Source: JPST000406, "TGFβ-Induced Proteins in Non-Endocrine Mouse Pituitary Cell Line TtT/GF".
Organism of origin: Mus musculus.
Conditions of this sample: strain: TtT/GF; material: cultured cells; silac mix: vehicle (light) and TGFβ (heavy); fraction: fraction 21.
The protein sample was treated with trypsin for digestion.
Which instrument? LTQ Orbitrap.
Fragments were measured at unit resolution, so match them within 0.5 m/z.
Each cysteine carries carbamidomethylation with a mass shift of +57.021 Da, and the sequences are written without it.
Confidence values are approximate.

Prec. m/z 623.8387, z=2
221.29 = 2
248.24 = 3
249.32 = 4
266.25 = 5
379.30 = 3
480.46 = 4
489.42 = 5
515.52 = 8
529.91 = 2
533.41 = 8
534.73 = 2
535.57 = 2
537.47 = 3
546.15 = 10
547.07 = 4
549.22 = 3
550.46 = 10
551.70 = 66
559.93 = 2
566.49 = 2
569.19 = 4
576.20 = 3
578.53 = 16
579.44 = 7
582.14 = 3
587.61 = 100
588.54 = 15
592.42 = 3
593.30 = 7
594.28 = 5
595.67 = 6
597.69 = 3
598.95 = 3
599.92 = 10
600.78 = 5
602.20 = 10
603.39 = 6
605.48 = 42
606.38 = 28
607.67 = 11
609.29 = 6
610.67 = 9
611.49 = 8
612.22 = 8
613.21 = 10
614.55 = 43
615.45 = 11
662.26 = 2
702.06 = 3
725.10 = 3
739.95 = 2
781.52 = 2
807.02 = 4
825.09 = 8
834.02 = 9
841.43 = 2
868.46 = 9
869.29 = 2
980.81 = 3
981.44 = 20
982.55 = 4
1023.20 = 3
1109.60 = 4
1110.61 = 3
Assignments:
ion	m/z
y7	781.52
y8 +S	868.46
y9 +I	981.44
y10 +Q	1109.60
b2 +HQ	266.25
b3 +I	379.30
b2-H2O	248.24
prec-H2O++	614.55
y8 isotope	869.29
y9 isotope	982.55
y10 isotope	1110.61
Rank 1: HQISMQVAQAK(+6)
Conf.: high
Modifications: a heavy SILAC label on K11
Elemental formula: C46[13C]6H89N17O16S
Monoisotopic mass: 1245.6595 Da
Precursor error: +2.7 ppm
Bonds covered: 4 of 10
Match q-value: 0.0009
From protein: 1-acyl-sn-glycerol-3-phosphate acyltransferase delta (Agpat4, Q8K4X7)